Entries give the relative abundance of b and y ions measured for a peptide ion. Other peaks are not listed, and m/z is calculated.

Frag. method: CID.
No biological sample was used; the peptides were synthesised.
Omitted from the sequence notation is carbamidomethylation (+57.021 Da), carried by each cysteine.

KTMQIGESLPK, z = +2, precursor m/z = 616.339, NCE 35
230.150 3 b2
244.166 53 y2
315.676 1 y6^2
357.250 6 y3
361.190 5 b3
436.248 1 y8^2
438.218 8 b8^2
444.282 34 y4
489.249 7 b4
494.760 3 b9^2
501.768 4 y9^2
543.287 3 b10^2
552.292 4 y10^2
573.324 7 y5
602.333 18 b5
630.346 50 y6
659.354 2 b6
743.430 32 y7
788.397 30 b7
871.488 19 y8
875.429 20 b8
988.513 100 b9
1002.529 52 y9
1085.566 15 b10
1103.577 91 y10

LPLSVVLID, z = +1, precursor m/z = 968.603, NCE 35
324.228 1 b3
411.260 2 b4
510.329 9 b5
609.397 54 b6
722.481 100 b7
835.565 75 b8
855.519 1 y8

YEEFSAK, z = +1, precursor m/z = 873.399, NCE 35
293.113 25 b2
305.182 31 y3
422.156 39 b3
452.250 66 y4
569.224 15 b4
581.293 100 y5
656.256 13 b5
710.336 11 y6
727.293 21 b6